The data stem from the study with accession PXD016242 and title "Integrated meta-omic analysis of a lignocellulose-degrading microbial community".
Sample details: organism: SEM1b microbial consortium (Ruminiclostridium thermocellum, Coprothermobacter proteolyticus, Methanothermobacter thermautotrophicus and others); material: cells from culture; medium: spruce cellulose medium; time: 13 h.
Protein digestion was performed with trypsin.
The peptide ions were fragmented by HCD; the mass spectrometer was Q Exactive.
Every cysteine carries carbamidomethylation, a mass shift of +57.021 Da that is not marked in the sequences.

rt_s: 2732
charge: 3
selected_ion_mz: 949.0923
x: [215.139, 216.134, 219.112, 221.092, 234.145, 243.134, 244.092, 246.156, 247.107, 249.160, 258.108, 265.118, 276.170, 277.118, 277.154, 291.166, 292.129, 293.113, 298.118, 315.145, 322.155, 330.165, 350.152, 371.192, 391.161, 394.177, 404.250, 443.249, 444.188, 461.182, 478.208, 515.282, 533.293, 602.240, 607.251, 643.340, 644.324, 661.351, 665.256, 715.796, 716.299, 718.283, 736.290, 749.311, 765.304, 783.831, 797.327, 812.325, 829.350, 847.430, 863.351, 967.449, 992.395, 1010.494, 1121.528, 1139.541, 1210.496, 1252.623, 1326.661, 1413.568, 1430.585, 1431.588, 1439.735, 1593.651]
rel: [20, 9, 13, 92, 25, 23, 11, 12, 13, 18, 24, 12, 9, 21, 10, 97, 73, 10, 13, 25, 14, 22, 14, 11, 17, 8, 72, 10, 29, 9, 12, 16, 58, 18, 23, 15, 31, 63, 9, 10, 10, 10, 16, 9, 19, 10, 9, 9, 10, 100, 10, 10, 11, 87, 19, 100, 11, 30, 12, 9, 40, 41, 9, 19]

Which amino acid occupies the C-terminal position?
Lysine, symbol K.

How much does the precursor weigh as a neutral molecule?
Neutral mass = 3 × (m/z − 1.00728) = 2844.255 Da.

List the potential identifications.
GYAFENFKQDDDYIEYWQEIGSK [very strong, 99%]

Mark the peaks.
y2 +SK (234.145), y3 +G (291.166), y4 +I (404.250), y5 +E (533.293), y6 +Q (661.351), y7 +W (847.430), y8 +Y (1010.494), y9 +E (1139.541), y10 +I (1252.623), b2 +GY (221.092), b3 +A (292.129), b7 (829.350), b12 (1430.585), b12²⁺ (715.796), b13 +Y (1593.651), b13²⁺ (797.327), y2-H2O (216.134), y5-H2O (515.282), y6-H2O (643.340), y6-NH3 (644.324), y9-H2O (1121.528), b6-NH3 (665.256), b7-NH3 (812.325), b12-NH3 (1413.568), int. IE-CO (215.139), int. AF (219.112), int. IE (243.134), int. EN (244.092), int. YI-CO (249.160), int. QE (258.108), int. EY-CO (265.118), int. FK (276.170), int. FE (277.118), int. YI (277.154), int. EY (293.113), int. WQ (315.145), int. YW-CO (322.155), int. YW (350.152), int. QEI (371.192), int. FEN (391.161), int. WQE (444.188), int. YWQ (478.208), int. EYWQ (607.251), b12²⁺ M+1 (716.299), b12 M+1 (1431.588)

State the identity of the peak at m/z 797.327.
The ion at m/z 797.327 is b13²⁺, corresponding to the first 13 residues (GYAFENFKQDDDY), charge 2+.

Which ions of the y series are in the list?
y2, y3, y4, y5, y6, y7, y8, y9 and y10.

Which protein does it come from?
Uncharacterized protein (Cthe_1212, A3DER5, Acetivibrio thermocellus), residues 281 to 303.

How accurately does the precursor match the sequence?
Compared with the calculated m/z (949.0924), the error amounts to -0.2 ppm.